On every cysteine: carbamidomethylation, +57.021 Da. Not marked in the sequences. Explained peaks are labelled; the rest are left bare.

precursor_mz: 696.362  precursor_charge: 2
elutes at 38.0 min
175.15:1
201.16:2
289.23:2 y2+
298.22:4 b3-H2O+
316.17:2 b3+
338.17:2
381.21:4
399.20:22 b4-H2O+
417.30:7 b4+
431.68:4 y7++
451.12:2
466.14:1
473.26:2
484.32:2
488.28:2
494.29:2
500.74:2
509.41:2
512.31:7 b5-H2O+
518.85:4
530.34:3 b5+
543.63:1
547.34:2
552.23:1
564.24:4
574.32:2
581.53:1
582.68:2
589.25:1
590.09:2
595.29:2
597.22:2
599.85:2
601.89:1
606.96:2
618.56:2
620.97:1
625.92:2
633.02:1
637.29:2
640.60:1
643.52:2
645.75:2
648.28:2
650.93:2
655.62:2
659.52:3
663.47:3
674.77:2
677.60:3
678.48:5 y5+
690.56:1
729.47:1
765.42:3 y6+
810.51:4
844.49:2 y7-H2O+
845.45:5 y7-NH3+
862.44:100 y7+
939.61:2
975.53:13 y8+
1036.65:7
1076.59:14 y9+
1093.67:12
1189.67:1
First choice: DSLTIPSFLENR
Probability correct: 99%
Other possibilities: none found
PTMs: none; Theoretical neutral mass: 1390.7092 Da; Matched intensity: 63%; Cleavages seen: 6 of 11; Observed mass: 1390.709 Da; Order taken from the database: D1-L3, F8-E10, N11-R12

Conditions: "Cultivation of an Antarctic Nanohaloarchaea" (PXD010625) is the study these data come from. Sample details: run type: fraction series; organism: Candidatus Nanohaloarchaeum antarcticus with Halorubrum lacusprofundi (enrichment co-culture); material: cells (whole cell protein extract); extract: SDS-PAGE gel slice, in-gel trypsin digest; fraction: gel slice 95-175 kDa. Cleaved with trypsin. Spectra from Orbitrap Fusion Lumos. Fragment tolerance: 0.5 m/z.